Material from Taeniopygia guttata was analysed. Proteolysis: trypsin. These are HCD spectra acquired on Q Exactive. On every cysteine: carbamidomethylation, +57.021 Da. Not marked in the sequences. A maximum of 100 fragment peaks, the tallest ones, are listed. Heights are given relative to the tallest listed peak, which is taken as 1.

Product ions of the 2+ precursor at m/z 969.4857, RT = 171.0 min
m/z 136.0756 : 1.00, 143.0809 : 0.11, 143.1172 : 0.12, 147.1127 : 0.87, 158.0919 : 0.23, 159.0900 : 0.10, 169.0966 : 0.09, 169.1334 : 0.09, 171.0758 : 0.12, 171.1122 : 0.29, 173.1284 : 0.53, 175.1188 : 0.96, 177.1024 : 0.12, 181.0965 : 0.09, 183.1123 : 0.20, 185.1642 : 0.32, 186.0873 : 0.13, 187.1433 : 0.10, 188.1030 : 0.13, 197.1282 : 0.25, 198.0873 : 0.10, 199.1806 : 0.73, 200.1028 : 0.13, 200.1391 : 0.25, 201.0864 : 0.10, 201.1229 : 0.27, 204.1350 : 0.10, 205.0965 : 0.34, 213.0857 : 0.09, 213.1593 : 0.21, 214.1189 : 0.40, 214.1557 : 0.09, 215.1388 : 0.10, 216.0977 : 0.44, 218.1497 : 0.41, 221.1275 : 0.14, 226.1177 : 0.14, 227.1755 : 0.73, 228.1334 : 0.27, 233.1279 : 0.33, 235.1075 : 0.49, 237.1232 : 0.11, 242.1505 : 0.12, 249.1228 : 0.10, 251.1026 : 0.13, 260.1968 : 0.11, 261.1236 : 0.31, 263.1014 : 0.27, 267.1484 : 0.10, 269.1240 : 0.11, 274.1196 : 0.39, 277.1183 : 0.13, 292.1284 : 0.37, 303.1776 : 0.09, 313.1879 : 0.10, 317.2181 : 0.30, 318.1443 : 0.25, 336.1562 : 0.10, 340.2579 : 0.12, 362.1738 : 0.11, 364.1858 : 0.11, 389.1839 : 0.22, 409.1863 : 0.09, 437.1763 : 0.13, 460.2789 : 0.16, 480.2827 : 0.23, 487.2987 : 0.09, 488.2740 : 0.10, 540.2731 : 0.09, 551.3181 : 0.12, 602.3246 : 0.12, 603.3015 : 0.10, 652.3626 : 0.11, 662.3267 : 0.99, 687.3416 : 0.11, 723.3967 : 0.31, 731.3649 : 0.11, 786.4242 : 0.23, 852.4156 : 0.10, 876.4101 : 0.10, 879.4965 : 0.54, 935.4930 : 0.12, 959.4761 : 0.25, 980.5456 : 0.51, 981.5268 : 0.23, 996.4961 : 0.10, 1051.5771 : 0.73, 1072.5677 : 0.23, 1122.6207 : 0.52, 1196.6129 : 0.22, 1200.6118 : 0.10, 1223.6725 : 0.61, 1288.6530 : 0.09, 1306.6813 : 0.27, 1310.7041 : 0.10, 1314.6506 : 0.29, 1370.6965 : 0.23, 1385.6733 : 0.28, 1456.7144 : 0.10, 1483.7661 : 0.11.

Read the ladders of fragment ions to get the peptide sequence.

The neutral mass of the precursor (m/z 969.4857, 2+) is 1936.957 Da.

We read the y series from the C-terminus, starting from water plus a proton (19.018):
y1 147.1127: +128.0949 = K
y2 218.1497: +71.0370 = A
y3 317.2181: +99.0684 = V
y4 480.2827: +163.0646 = Y
y5 551.3181: +71.0354 = A
y6 652.3626: +101.0445 = T
y7 723.3967: +71.0341 = A
y? 879.4965: +156.0998 = possibly R, or G + V
y? 980.5456: +101.0491 = T
y? 1051.5771: +71.0315 = A
y? 1122.6207: +71.0436 = A
y? 1223.6725: +101.0518 = T
y? 1370.6965: +147.0240 = M(+15.99)
y? 1483.7661: +113.0696 = L/I
Last y ion to MH+: 454.20 = a gap that this step does not resolve

b series (read from the N-terminus; start 1.007, a proton):
b2 205.0965: +204.0892 = possibly F + G
b3 292.1284: +87.0319 = S

From b 292.1284, y 1483.7661 and the neutral mass: 163.08 = Y

These steps get as far as [gap 204.0892]SYLM[+15.9949]TAAT[gap 156.0998]ATAYVAK, leaving the gaps open. L is written for L/I.

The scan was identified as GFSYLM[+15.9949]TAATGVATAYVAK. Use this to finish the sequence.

204.0892: GF, 204.090 by calculation
156.0998: GV, 156.090 by calculation
Whole peptide: calculated 1936.960 Da, measured 1936.957.

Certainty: 99%
Peak labels: 136.0756 -> imm Y, 147.1127 -> y1, 177.1024 -> a2, 200.1391 -> y2-H2O, 201.1229 -> y2-NH3, 205.0965 -> b2, 218.1497 -> y2, 228.1334 -> int GVA, 274.1196 -> b3-H2O, 292.1284 -> b3, 317.2181 -> y3, 362.1738 -> int LM[+15.9949]T, 364.1858 -> int SYL, 437.1763 -> b4-H2O, 480.2827 -> y4, 551.3181 -> y5, 652.3626 -> y6, 723.3967 -> y7, 879.4965 -> y9, 980.5456 -> y10, 1051.5771 -> y11, 1122.6207 -> y12, 1223.6725 -> y13, 1370.6965 -> y14, 1483.7661 -> y15
Further peaks fit a co-eluting peptide: AYTFAANQIDEIDAQLR [z=2] - 175.1188 -> y1, 235.1075 -> b2, 336.1562 -> b3, 487.2987 -> y4, 602.3246 -> y5, 959.4761 -> y8, 1072.5677 -> y9